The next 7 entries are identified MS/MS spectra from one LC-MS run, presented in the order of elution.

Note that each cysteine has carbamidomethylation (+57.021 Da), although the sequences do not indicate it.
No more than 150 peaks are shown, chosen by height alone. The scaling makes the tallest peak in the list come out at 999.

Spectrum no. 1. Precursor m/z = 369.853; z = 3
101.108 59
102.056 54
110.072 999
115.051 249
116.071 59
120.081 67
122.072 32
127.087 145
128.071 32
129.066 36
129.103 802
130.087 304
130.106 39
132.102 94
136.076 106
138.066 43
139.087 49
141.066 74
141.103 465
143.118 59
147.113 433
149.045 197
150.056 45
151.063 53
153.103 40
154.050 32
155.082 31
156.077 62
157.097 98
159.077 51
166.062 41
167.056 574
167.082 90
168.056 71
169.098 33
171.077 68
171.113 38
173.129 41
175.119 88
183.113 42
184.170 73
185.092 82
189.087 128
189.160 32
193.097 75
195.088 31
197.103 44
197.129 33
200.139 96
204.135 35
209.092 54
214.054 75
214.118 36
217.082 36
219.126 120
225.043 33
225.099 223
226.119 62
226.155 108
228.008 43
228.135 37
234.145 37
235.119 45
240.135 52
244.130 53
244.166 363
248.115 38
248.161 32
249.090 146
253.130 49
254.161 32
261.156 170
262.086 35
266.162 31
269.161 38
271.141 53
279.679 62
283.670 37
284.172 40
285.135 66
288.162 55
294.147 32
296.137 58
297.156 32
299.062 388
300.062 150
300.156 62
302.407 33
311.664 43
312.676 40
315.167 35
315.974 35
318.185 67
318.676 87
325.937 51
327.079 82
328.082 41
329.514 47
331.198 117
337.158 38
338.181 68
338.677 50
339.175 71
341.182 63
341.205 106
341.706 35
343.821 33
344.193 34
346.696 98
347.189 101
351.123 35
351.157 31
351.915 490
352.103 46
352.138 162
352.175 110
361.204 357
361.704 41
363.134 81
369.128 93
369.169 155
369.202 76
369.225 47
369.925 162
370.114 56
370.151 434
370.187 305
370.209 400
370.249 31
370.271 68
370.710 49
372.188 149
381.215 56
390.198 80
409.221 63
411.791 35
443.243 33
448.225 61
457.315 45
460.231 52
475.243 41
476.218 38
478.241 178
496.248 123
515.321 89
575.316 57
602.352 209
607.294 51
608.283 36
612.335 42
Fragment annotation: {"101.108": "immonium K", "102.056": "immonium E", "129.103": "y1-H2O", "130.087": "y1-NH3", "130.106": "y1-H2O 13C", "147.113": "y1", "185.092": "b2-CH4SO", "244.130": "y2-NH3", "249.090": "b2", "261.156": "y2", "363.134": "b3", "372.188": "y3-H2O", "390.198": "y3", "448.225": "a4", "476.218": "b4"}
Proposed peptides:
- TM[Oxidation]NIK[GG]ENK | probable
Modified residues: oxidation on M2 and a diglycine remnant of ubiquitin on K5; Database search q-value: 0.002; Neutral mass: 1106.537 Da; Stretches of unproven order: T1-M2
Probably co-isolated: HSAISPK (2+), giving b2 225.099, y2 244.166, b3 296.137, y3 331.198, b4 409.221, b5 496.248, y5 515.321, y6 602.352

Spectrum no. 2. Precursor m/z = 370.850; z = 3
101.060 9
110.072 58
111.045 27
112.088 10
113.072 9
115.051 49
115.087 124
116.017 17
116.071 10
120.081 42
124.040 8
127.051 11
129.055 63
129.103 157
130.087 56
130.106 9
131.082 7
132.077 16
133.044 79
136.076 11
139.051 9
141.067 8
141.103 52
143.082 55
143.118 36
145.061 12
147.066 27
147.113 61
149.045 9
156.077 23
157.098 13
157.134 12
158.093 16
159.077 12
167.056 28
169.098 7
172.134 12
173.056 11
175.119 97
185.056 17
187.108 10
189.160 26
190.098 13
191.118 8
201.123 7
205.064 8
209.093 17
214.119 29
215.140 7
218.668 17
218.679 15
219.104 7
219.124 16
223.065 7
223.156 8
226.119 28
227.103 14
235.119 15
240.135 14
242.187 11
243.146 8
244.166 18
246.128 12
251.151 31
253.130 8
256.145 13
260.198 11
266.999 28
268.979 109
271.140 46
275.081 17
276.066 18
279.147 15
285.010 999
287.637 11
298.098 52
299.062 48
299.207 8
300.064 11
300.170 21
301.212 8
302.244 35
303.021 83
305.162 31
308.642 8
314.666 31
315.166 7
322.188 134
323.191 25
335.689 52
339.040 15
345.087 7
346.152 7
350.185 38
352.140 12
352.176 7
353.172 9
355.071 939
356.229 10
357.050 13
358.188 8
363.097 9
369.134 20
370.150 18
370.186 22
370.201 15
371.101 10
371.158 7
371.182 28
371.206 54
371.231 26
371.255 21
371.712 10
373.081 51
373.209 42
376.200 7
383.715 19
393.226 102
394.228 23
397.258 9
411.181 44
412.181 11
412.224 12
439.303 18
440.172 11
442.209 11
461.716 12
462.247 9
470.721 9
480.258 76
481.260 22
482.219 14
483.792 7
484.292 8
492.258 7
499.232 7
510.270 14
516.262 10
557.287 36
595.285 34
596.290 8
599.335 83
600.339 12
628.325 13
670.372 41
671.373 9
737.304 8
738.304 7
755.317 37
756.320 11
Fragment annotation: {"112.088": "immonium R-NH3", "120.081": "immonium F", "133.044": "immonium C(cam)", "158.093": "y1-NH3", "175.119": "y1", "305.162": "y2-NH3", "322.188": "y2", "323.191": "y2 13C", "356.229": "b2", "376.200": "y3-NH3", "393.226": "y3", "394.228": "y3 13C", "462.247": "y4-H2O", "480.258": "y4", "481.260": "y4 13C", "499.232": "y7++", "516.262": "b3", "595.285": "y5", "596.290": "y5 13C", "737.304": "y6-H2O", "738.304": "y6-H2O 13C", "755.317": "y6", "756.320": "y6 13C"}
Proposed peptides:
- LK[GG]CDSAFR | probable
Modified residues: a diglycine remnant of ubiquitin on K2; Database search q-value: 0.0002; Neutral mass: 1109.528 Da; Stretches of unproven order: none

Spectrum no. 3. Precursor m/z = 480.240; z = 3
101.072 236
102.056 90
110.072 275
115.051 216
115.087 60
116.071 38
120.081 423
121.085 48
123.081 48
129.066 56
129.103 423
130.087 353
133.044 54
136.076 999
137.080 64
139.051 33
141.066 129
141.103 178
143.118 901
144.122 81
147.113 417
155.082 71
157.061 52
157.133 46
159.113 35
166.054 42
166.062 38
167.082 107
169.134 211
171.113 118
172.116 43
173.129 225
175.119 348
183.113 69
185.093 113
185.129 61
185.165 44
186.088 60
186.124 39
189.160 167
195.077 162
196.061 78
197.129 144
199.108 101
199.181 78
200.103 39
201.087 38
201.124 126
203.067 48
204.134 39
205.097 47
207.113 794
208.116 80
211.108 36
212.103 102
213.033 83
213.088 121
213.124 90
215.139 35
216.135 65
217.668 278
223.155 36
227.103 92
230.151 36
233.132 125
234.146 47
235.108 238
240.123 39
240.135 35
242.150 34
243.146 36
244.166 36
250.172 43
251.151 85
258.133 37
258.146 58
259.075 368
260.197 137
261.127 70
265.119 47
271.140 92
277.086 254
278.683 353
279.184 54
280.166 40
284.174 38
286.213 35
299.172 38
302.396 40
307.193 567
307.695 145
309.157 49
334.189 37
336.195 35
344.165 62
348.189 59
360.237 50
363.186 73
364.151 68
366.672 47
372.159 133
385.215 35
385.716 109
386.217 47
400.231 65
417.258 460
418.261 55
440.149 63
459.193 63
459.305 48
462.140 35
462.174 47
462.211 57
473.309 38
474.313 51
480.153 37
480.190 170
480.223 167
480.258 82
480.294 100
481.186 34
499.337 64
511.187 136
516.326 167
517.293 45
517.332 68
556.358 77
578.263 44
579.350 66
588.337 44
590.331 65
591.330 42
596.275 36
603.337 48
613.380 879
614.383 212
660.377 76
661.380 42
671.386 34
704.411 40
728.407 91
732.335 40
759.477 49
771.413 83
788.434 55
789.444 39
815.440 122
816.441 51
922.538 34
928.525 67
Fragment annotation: {"102.056": "immonium E", "136.076": "immonium Y", "137.080": "immonium Y 13C", "175.119": "y1", "207.113": "a2", "208.116": "a2 13C", "235.108": "b2", "307.193": "y4++", "307.695": "y4++ 13C", "364.151": "b3", "400.231": "y2-NH3", "417.258": "y2", "418.261": "y2 13C", "440.149": "int YEM[Oxidation]", "511.187": "b4", "516.326": "y3", "517.332": "y3 13C", "613.380": "y4", "614.383": "y4 13C", "728.407": "y5", "815.440": "y6", "816.441": "y6 13C", "928.525": "y7"}
Proposed peptides:
- AYEM[Oxidation]LSDPVK[GG]R | confident
Modified residues: oxidation on M4 and a diglycine remnant of ubiquitin on K10; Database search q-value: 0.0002; Neutral mass: 1437.698 Da; Stretches of unproven order: A1-Y2

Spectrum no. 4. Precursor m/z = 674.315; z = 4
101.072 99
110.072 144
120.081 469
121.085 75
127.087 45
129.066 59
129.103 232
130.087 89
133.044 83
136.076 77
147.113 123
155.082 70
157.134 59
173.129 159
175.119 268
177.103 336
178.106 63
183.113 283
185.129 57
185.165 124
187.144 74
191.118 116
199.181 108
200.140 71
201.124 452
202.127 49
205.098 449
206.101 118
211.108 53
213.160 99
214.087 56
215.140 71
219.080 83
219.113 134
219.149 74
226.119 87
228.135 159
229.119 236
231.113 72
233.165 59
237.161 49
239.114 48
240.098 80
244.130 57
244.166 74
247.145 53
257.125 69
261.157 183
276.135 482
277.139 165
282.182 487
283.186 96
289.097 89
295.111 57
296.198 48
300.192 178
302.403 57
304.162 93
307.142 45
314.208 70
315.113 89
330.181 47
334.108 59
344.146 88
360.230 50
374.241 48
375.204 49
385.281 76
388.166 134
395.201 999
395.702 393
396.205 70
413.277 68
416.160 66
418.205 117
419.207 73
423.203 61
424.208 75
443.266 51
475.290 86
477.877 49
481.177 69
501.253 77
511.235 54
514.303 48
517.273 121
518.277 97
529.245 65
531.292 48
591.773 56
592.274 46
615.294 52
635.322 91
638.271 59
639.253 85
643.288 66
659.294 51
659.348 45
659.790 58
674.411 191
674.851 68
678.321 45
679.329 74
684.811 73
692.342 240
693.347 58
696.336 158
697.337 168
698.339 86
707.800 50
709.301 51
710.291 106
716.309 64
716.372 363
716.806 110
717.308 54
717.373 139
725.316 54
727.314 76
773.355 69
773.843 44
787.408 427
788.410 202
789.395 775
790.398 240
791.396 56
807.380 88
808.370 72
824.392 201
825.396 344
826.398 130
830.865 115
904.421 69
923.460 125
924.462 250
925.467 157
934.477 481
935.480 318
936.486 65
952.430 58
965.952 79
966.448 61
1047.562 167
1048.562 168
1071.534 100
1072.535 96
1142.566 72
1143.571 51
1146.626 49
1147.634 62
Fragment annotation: {"101.072": "a1", "110.072": "immonium H", "120.081": "immonium F", "121.085": "immonium F 13C", "129.103": "y1-H2O", "130.087": "y1-NH3", "133.044": "immonium C(cam)", "147.113": "y1", "239.114": "b2-H2O", "240.098": "b2-NH3", "244.130": "y2-NH3", "257.125": "b2", "261.157": "y2", "315.113": "int PGC", "334.108": "int M[Oxidation]AD", "344.146": "int DID", "374.241": "y3", "395.201": "y7++", "395.702": "y7++ 13C", "396.205": "y7++ 13C2", "416.160": "int PGCT", "475.290": "y4", "481.177": "int FM[Oxidation]AD", "529.245": "int PGCTL", "635.322": "y5", "638.271": "b5-H2O", "639.253": "b5-NH3", "643.288": "int PGCTLN", "659.294": "b10-NH3++", "692.342": "y6", "693.347": "y6 13C", "709.301": "b6-H2O", "710.291": "b6-NH3", "716.309": "b11-H2O++", "716.806": "b11-NH3++", "717.308": "b11-NH3++ 13C", "725.316": "b11++", "727.314": "b6", "789.395": "y7", "790.398": "y7 13C", "791.396": "y7 13C2", "830.865": "b13-NH3++", "904.421": "y8", "952.430": "b7-NH3"}
Proposed peptides:
- QQFHDAK[GG]FM[Oxidation]ADIDLDPGCTLNK | probable
Modified residues: a diglycine remnant of ubiquitin on K7 and oxidation on M9; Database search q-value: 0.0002; Neutral mass: 2693.231 Da; Stretches of unproven order: F3-A6, K7-D11, I12-L14
Probably co-isolated: VTVLFAGQNIER (2+), giving y1 175.119, b2 201.124, b3 300.192, y2 304.162, b4 413.277, y4 531.292, y5 659.348, y6 716.372, y7 787.408, y8 934.477, y9 1047.562, y10 1146.626

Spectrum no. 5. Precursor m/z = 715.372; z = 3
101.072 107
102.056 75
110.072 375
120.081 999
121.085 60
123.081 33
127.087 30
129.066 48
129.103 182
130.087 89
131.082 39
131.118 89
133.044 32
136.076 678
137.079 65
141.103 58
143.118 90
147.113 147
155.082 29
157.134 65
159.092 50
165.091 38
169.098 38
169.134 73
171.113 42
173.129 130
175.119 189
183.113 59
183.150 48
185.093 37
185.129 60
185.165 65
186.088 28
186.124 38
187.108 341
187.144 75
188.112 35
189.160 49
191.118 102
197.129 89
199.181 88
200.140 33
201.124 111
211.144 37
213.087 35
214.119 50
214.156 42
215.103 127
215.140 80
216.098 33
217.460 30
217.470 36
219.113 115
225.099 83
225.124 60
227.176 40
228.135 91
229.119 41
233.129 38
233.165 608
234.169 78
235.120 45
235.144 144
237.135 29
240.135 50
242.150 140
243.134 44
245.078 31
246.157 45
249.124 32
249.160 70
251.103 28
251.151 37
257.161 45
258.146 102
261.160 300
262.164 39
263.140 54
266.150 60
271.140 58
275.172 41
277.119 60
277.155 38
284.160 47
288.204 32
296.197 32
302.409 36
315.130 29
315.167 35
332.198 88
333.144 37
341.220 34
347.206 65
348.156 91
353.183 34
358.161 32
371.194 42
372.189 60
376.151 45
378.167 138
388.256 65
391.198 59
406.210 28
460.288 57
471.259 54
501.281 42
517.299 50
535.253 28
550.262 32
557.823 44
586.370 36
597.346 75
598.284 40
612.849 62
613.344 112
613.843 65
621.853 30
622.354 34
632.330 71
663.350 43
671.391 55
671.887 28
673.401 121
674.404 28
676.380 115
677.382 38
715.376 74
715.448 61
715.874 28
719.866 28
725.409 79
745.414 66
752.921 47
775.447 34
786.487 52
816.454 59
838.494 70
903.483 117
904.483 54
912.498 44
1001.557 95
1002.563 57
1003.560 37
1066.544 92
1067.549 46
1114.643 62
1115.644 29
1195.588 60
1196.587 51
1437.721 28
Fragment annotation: {"101.072": "immonium Q", "102.056": "immonium E", "120.081": "immonium F", "121.085": "immonium F 13C", "129.103": "y1-H2O", "130.087": "y1-NH3", "136.076": "immonium Y", "137.079": "immonium Y 13C", "147.113": "y1", "233.165": "a2", "234.169": "a2 13C", "257.161": "y2-H2O", "258.146": "y2-NH3", "261.160": "b2", "262.164": "b2 13C", "275.172": "y2", "332.198": "b3", "348.156": "int AFE", "353.183": "int ELQ-H2O", "358.161": "int LDE", "371.194": "int ELQ", "388.256": "y3", "471.259": "int EVK[GG]", "517.299": "y4", "535.253": "int K[GG]EY", "632.330": "y5", "745.414": "y6", "816.454": "y7", "903.483": "y8", "904.483": "y8 13C", "1066.544": "y9", "1067.549": "y9 13C", "1195.588": "y10", "1196.587": "y10 13C", "1437.721": "y11"}
Proposed peptides:
- FLAFEVK[GG]EYSALDELQK | confident
Modified residues: a diglycine remnant of ubiquitin on K7; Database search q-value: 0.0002; Neutral mass: 2143.094 Da; Stretches of unproven order: F1-L2, F4-V6

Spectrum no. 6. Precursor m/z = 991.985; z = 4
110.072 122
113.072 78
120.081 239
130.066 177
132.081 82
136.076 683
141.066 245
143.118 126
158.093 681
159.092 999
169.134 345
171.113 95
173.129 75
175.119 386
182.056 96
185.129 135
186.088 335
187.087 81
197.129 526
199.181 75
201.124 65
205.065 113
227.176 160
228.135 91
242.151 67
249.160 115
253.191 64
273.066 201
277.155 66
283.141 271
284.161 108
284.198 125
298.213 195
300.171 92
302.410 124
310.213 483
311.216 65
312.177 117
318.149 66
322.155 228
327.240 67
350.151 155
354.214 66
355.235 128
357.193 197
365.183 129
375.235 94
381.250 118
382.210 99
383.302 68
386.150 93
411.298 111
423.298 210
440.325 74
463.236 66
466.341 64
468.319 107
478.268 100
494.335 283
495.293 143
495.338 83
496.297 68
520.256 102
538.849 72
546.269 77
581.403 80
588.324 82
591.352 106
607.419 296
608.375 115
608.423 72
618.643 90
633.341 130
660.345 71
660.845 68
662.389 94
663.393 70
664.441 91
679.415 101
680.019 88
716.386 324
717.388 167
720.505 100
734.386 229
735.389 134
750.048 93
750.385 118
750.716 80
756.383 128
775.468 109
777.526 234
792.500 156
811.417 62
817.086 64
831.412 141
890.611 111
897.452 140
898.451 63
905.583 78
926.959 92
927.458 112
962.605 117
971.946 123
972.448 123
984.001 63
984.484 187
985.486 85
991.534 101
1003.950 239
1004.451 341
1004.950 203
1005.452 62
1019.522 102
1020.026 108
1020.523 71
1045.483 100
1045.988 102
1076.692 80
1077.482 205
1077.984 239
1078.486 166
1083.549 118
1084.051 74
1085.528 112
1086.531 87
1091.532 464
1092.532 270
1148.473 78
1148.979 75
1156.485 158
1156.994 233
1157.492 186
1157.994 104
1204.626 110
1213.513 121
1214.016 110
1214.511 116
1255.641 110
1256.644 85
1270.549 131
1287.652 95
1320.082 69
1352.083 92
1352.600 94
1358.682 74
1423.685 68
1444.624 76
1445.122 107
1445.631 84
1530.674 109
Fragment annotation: {"110.072": "immonium H", "120.081": "immonium F", "136.076": "immonium Y", "143.118": "int LG-CO", "158.093": "a2", "159.092": "immonium W", "169.134": "int PV-CO", "171.113": "int LG", "175.119": "y1", "185.129": "int LA", "186.088": "b2", "197.129": "int PV", "199.181": "int LL-CO", "227.176": "int LL", "228.135": "int IN", "249.160": "int YI-CO", "277.155": "int YI", "283.141": "b3", "284.198": "int LLG", "298.213": "int LLA", "300.171": "int IW", "310.213": "int PVL", "311.216": "int PVL 13C", "312.177": "y2", "322.155": "int WY-CO", "350.151": "int WY", "354.214": "a4", "355.235": "int ALLG", "357.193": "int GIW", "365.183": "b4-NH3", "381.250": "int APVL", "382.210": "b4", "411.298": "int LLAL", "423.298": "int PVLL", "463.236": "int IWY", "478.268": "b5-NH3", "494.335": "int PVLLA", "495.293": "b5", "495.338": "int PVLLA 13C", "496.297": "b5 13C", "520.256": "int GIWY", "546.269": "y8++", "588.324": "y4", "591.352": "b6-NH3", "607.419": "int PVLLAL", "608.375": "b6", "608.423": "int PVLLAL 13C", "662.389": "b7-NH3", "663.393": "b7-NH3 13C", "679.415": "b7", "716.386": "y5", "717.388": "y5 13C", "775.468": "b8-NH3", "792.500": "b8", "831.412": "y6", "905.583": "b9", "962.605": "b10", "971.946": "y16-CH4SO++", "972.448": "y16-CH4SO++ 13C", "1003.950": "y16++", "1004.451": "y16++ 13C", "1004.950": "y16++ 13C2", "1005.452": "y16++ 13C3", "1045.483": "y17-CH4SO++", "1045.988": "y17-CH4SO++ 13C", "1077.482": "y17++", "1077.984": "y17++ 13C", "1078.486": "y17++ 13C2", "1091.532": "y8", "1092.532": "y8 13C", "1287.652": "y10-CH4SO", "1358.682": "y11-CH4SO", "1530.674": "y24++"}
Proposed peptides:
- NAPVLLALLGIWYINCFGCETHAM[Oxidation]LPYDQYLHR | probable
Modified residues: oxidation on M24; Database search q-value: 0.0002; Neutral mass: 3963.911 Da; Stretches of unproven order: N1-A2, I11-C16, G18-L25, P26-Y27, Y30-L31

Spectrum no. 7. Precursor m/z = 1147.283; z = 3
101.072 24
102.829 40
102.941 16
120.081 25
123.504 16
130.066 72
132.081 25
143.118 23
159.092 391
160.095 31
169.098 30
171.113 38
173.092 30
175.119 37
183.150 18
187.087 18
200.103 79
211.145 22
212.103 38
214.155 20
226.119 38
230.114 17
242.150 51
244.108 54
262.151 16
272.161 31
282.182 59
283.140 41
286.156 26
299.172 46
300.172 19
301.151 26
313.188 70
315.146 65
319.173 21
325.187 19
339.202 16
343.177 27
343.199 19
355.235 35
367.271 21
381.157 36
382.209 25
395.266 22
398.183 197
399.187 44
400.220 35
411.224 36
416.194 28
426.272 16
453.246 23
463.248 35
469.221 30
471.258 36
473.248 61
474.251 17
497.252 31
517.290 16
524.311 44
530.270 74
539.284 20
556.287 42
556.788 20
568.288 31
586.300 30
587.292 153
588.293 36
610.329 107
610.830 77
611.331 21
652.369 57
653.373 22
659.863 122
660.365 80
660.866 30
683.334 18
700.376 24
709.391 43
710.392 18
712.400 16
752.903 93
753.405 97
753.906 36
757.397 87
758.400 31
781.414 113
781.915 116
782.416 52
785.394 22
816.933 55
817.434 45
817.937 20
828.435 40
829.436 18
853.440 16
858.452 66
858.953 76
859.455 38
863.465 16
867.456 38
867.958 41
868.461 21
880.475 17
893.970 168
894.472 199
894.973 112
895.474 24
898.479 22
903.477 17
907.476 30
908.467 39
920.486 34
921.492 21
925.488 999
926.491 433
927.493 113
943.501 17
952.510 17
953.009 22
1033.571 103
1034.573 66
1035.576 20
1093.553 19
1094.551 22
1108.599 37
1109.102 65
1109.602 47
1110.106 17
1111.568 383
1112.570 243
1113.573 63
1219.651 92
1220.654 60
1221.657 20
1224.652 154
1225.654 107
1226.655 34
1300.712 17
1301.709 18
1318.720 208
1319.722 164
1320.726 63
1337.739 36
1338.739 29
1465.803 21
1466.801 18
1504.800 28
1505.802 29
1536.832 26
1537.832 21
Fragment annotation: {"101.072": "immonium Q", "143.118": "int GL-CO", "159.092": "immonium W", "160.095": "immonium W 13C", "169.098": "int PA", "171.113": "int GL", "173.092": "int AT", "175.119": "y1", "183.150": "a2", "200.103": "int AQ", "211.145": "b2", "212.103": "int GPG", "214.155": "int QL-CO", "226.119": "int PAG", "230.114": "int GAT", "242.150": "int QL", "244.108": "int WG", "262.151": "y2", "272.161": "int TAV", "282.182": "b3", "283.140": "int QGP", "286.156": "int WV", "299.172": "int VAQ", "300.172": "int LW", "301.151": "int GATA", "313.188": "int AQL", "315.146": "int WGA", "319.173": "y3", "325.187": "int PGGL", "339.202": "int PAGL", "343.177": "int VWG", "343.199": "int ATAV", "355.235": "int QLL", "367.271": "a4", "395.266": "b4", "411.224": "int PALE", "416.194": "int WGAT", "426.272": "int AQLL", "453.246": "int PAGLGG", "463.248": "y11++", "473.248": "y5", "474.251": "y5 13C", "524.311": "b5", "530.270": "y6", "539.284": "int PALEQ", "556.287": "y12++", "556.788": "y12++ 13C", "587.292": "y7", "588.293": "y7 13C", "652.369": "b6", "653.373": "b6 13C", "700.376": "y8", "709.391": "b7", "710.392": "b7 13C", "757.397": "y9", "758.400": "y9 13C", "828.435": "y10", "829.436": "y10 13C", "863.465": "b9", "907.476": "y11-H2O", "908.467": "y11-NH3", "920.486": "b10", "921.492": "b10 13C", "925.488": "y11", "926.491": "y11 13C", "927.493": "y11 13C2", "1033.571": "b11", "1034.573": "b11 13C", "1035.576": "b11 13C2", "1093.553": "y12-H2O", "1094.551": "y12-NH3", "1111.568": "y12", "1112.570": "y12 13C", "1113.573": "y12 13C2", "1219.651": "b12", "1220.654": "b12 13C", "1221.657": "b12 13C2", "1224.652": "y13", "1225.654": "y13 13C", "1226.655": "y13 13C2", "1300.712": "b13-H2O", "1301.709": "b13-H2O 13C", "1318.720": "b13", "1319.722": "b13 13C", "1320.726": "b13 13C2", "1337.739": "y14", "1338.739": "y14 13C", "1465.803": "y15", "1466.801": "y15 13C", "1504.800": "b14", "1505.802": "b14 13C", "1536.832": "y16", "1537.832": "y16 13C"}
Proposed peptides:
- LPALEQGPGGLWVWGATAVAQLLWPAGLGGPGGSR | confident
Modified residues: none; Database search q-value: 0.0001; Neutral mass: 3438.827 Da; Stretches of unproven order: L1-P2, P8-G9, G15-V19, P31-G32

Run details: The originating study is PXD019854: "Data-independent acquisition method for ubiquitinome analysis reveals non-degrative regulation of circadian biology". Source species: Homo sapiens. The sample: strain: U2OS; material: cells; treatment: MG132 (proteasome inhibitor); dose: 10 µM; time: 4 h; medium: DMEM with 10% fetal bovine serum; extract: diGly (K-ε-GG) antibody enrichment; fraction: pool P1. Cleavage enzyme: trypsin. The instrument in this experiment was Q Exactive; ions were fragmented by HCD.